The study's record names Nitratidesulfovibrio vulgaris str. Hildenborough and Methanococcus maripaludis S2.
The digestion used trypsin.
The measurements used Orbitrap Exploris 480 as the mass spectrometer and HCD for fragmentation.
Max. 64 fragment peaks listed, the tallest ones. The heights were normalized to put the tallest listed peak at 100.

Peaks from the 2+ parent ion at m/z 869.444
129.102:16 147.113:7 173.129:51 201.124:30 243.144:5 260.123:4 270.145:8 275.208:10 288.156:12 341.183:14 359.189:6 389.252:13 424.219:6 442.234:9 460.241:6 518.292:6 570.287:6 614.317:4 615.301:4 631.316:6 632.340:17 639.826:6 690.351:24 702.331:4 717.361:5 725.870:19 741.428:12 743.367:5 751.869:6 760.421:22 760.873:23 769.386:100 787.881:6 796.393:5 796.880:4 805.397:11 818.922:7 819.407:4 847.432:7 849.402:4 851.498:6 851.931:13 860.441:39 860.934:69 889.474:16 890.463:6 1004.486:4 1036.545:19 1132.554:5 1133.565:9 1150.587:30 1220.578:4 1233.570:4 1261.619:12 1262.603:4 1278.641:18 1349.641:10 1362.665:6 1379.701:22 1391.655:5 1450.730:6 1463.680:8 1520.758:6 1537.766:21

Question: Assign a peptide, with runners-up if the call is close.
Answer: TVSATQNFEKNENKK (99%)

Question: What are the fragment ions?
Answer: 769.39 y13++ | 860.93 prec-NH3++ | 173.13 a2+ | 860.44 prec-H2O++ | 1150.59 y9+ | 201.12 b2+ | 690.35 y11++ | 760.87 y13-NH3++ | 1379.70 y11+ | 1537.77 y13+ | 725.87 y12++ | 1036.55 y8+ | 1278.64 y10+ | 632.34 y5+ | 129.10 y1-H2O+ | 889.47 y7+ | 341.18 b4-H2O+ | 389.25 y3+ | 288.16 b3+ | 1261.62 y10-NH3+ | 275.21 y2+ | 1349.64 b12+ | 1133.57 y9-NH3+ | 442.23 b5-H2O+ | 270.15 b3-H2O+ | 1463.68 b13+ | 147.11 y1+ | 818.92 y14++ | 631.32 y10-NH3++ | 639.83 y10++ | 1450.73 y12+ | 460.24 b5+ | 787.88 b14-NH3++ | 570.29 b6-H2O+ | 518.29 y4+ | 1362.67 y11-NH3+ | 359.19 b4+ | 243.14 KN internal | 796.39 b14++ | 717.36 y12-NH3++ | 260.12 SAT internal

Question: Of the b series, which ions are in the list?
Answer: b2, b3, b4, b5, b12, b13 and b14.

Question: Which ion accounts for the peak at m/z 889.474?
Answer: The m/z 889.474 peak is y7+, meaning the last 7 residues (EKNENKK), charge 1+.

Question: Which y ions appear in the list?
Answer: y1, y2, y3, y4, y5, y7, y8, y9, y10, y11, y12, y13 and y14.